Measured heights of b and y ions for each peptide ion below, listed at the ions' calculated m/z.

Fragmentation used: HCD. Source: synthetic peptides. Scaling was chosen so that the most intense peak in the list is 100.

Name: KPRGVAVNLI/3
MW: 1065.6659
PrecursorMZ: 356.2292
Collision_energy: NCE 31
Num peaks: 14
132.102 92 y1
226.155 1 b2
245.186 8 y2
269.677 4 b5^2
305.195 48 b6^2
354.729 49 b7^2
382.256 10 b3
411.751 46 b8^2
439.278 6 b4
468.293 5 b9^2
538.346 13 b5
609.383 76 b6
708.452 70 b7
822.494 100 b8

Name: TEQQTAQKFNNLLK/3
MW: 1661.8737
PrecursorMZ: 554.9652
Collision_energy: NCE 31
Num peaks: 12
147.113 70 y1
187.144 11 y3^2
231.098 68 b2
260.197 41 y2
438.769 12 y7^2
538.317 20 y9^2
588.840 34 y10^2
652.870 32 y11^2
716.899 100 y12^2
748.435 12 y6
781.420 37 y13^2
876.530 14 y7

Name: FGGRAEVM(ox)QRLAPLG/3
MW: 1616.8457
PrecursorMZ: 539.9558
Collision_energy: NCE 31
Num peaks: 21
189.123 1 y2
205.097 1 b2
286.176 13 y3
309.653 1 b6^2
357.213 1 y4
359.188 1 b7^2
418.220 1 b4
432.705 1 b8^2
565.305 1 y10^2
574.785 3 b10^2
618.299 1 b6
631.327 6 b11^2
666.846 100 b12^2
707.385 1 y13^2
715.372 1 b13^2
717.368 1 b7
735.896 2 y14^2
754.457 1 y7
771.914 4 b14^2
864.403 1 b8
901.492 1 y8

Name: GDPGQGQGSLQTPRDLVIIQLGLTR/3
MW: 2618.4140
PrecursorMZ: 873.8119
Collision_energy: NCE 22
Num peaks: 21
175.119 8 y1
327.130 10 b4
446.272 8 y4
455.188 49 b5
512.210 13 b6
640.269 20 b7
687.415 13 y6
747.462 31 y13^2
797.986 30 y14^2
800.499 12 y7
804.392 10 b16^2
853.926 16 b17^2
897.406 8 b10
913.583 11 y8
918.557 14 y16^2
967.010 22 b19^2
990.584 49 y18^2
1025.465 11 b11
1054.613 11 y19^2
1083.124 100 y20^2
1175.664 16 y22^2

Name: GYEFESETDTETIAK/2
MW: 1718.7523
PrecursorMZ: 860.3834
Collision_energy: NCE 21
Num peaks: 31
147.113 9 y1
218.150 32 y2
221.092 49 b2
331.234 9 y3
350.135 57 b3
432.282 16 y4
497.203 23 b4
547.764 1 y10^2
561.324 7 y5
612.286 2 y11^2
626.246 40 b5
662.372 12 y6
685.820 22 y12^2
713.278 14 b6
750.341 22 y13^2
777.399 25 y7
831.873 2 y14^2
842.320 15 b7
878.447 55 y8
943.368 7 b8
1007.489 32 y9
1058.395 3 b9
1094.521 100 y10
1159.443 2 b10
1223.564 52 y11
1288.485 3 b11
1370.632 42 y12
1389.533 3 b12
1499.675 6 y13
1502.617 5 b13
1573.654 3 b14

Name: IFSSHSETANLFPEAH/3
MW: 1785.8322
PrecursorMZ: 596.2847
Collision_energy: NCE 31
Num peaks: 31
156.077 34 y1
227.108 38 y4^2
227.114 38 y2
261.160 9 b2
300.642 5 y5^2
348.192 1 b3
356.156 7 y3
394.682 1 b7^2
445.206 6 b8^2
453.209 100 y4
480.725 2 b9^2
537.746 10 b10^2
572.283 5 b5
594.288 4 b11^2
600.278 36 y5
659.315 3 b6
676.815 2 y12^2
713.362 5 y6
720.331 1 y13^2
763.847 5 y14^2
788.357 6 b7
827.405 6 y7
837.381 6 y15^2
889.405 7 b8
898.442 1 y8
960.442 12 b9
999.489 1 y9
1074.485 35 b10
1128.532 1 y10
1187.569 12 b11
1334.638 1 b12

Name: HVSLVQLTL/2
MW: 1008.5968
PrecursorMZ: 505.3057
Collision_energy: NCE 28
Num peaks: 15
132.102 12 y1
233.150 59 y2
237.135 16 b2
268.663 10 b5^2
324.167 2 b3
332.692 33 b6^2
346.234 4 y3
389.235 10 b7^2
437.251 19 b4
439.758 31 b8^2
474.292 1 y4
536.319 46 b5
664.378 100 b6
777.462 54 b7
878.509 8 b8

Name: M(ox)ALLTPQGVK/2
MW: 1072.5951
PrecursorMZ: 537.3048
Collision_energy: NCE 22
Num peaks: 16
147.113 4 y1
219.080 54 b2
246.181 1 y2
303.203 4 y3
332.164 65 b3
428.269 1 y8^2
445.248 18 b4
528.314 51 y5
546.296 9 b5
629.362 56 y6
742.446 100 y7
771.407 1 b7
828.428 1 b8
855.530 60 y8
926.567 9 y9
927.497 3 b9

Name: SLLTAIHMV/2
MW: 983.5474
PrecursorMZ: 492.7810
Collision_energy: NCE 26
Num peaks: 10
118.086 6 y1
201.123 80 b2
249.127 5 y2
314.207 13 b3
386.186 31 y3
392.723 15 y7^2
499.270 11 y4
570.307 26 y5
671.354 82 y6
784.439 100 y7

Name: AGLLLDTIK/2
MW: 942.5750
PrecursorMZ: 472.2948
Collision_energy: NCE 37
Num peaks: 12
129.066 18 b2
147.113 35 y1
242.150 50 b3
260.197 25 y2
351.723 1 y6^2
355.234 3 b4
361.245 43 y3
476.271 49 y4
589.356 100 y5
702.440 81 y6
815.524 7 y7
872.545 15 y8

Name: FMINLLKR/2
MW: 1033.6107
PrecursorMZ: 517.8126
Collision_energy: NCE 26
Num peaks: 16
175.119 13 y1
279.116 47 b2
303.214 8 y2
322.216 2 y5^2
378.758 46 y6^2
392.200 5 b3
416.298 14 y3
444.278 31 y7^2
506.243 5 b4
529.382 16 y4
619.327 4 b5
643.425 57 y5
732.411 2 b6
756.509 100 y6
860.506 1 b7
887.549 12 y7

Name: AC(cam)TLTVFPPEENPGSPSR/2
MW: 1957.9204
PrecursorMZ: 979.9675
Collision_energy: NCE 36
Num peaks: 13
175.119 15 y1
232.075 11 b2
333.123 10 b3
359.204 6 y3
583.775 9 y11^2
600.310 14 y6
714.353 15 y7
843.396 15 y8
1069.491 19 y10
1166.544 100 y11
1313.612 49 y12
1513.699 8 b14
1513.728 8 y14

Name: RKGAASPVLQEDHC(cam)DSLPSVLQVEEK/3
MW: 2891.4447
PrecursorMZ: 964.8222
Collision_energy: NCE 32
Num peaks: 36
147.113 20 y1
276.155 21 y2
405.198 27 y3
484.299 7 b5
504.266 29 y4
504.801 7 b10^2
571.327 13 y10^2
571.331 13 b6
626.836 8 b12^2
632.325 21 y5
695.365 30 b13^2
745.409 26 y6
767.452 11 b8
775.381 16 b14^2
820.901 14 y14^2
832.894 40 b15^2
844.477 7 y7
876.410 50 b16^2
878.415 6 y15^2
880.536 15 b9
932.952 100 b17^2
942.936 5 y16^2
1006.965 7 y17^2
1024.995 36 b19^2
1028.562 87 y9
1074.529 31 b20^2
1131.071 38 b21^2
1137.637 18 b11
1141.646 10 y10
1195.100 25 b22^2
1244.634 8 b23^2
1252.664 36 b12
1309.156 7 b24^2
1343.705 17 y12
1389.723 7 b13
1503.736 8 y13

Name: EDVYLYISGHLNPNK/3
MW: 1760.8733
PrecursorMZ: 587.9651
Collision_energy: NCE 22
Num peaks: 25
147.113 1 y1
245.077 13 b2
261.156 1 y2
344.145 6 b3
358.208 4 y3
361.701 1 y6^2
390.212 2 y7^2
433.728 16 y8^2
472.251 2 y4
490.270 31 y9^2
507.209 1 b4
571.801 100 y10^2
585.336 1 y5
620.293 1 b5
628.343 66 y11^2
709.875 57 y12^2
722.394 1 y6
759.409 15 y13^2
779.416 2 y7
783.356 1 b6
816.923 3 y14^2
866.448 6 y8
979.532 2 y9
1142.595 1 y10
1255.679 1 y11